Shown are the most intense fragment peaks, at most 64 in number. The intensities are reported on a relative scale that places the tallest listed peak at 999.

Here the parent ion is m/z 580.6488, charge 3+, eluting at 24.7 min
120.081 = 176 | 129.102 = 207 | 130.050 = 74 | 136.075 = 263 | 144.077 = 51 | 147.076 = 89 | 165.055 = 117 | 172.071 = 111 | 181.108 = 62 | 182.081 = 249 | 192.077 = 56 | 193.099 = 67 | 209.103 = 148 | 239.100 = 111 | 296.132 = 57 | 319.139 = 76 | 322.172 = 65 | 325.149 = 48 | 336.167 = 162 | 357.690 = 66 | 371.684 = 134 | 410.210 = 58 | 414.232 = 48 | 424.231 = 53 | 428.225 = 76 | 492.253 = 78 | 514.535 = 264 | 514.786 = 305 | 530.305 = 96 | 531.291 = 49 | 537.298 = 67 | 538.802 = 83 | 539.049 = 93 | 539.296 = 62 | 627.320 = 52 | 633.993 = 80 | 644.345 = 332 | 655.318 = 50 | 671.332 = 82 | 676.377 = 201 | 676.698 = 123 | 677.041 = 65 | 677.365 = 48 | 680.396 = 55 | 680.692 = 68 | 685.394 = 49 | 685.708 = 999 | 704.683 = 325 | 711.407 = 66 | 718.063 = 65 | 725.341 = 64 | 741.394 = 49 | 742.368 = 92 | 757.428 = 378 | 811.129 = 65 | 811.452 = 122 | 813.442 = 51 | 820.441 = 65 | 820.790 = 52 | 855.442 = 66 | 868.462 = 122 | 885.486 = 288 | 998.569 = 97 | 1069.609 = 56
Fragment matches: 120.081 (Imm-F), 144.077 (a2), 172.071 (b2), 296.132 (int SHA), 319.139 (b3), 336.167 (b6^2+), 371.684 (b7^2+), 424.231 (int KSHA), 428.225 (b8^2+), 492.253 (b9^2+), 530.305 (y4), 627.320 (y5-17), 644.345 (y5), 671.332 (b6), 711.407 (y12^2+), 725.341 (b7-17), 742.368 (b7), 757.428 (y6), 813.442 (y14^2+), 855.442 (b8), 868.462 (y7-17), 885.486 (y7), 998.569 (y8), 1069.609 (y9)
Call: NGFKSHALQLNNRQI
Confidence: almost certain, 99%
Alternatives: -
Modified residues: none | Monoisotopic mass: 1738.9227 Da | Bond coverage: 9 of 14 | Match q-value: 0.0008 | Residues whose order the peaks leave open: K4-H6, N12-I15

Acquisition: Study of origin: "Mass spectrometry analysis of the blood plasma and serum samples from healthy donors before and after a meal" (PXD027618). The sample was prepared from Homo sapiens. Sample details: material: blood serum; clinical group: healthy; extract: endogenous peptides (below 10 kDa ultrafiltrate, C18 desalted). The spectra come from peptides that were not subjected to protease digestion. Spectra were acquired on Q Exactive HF.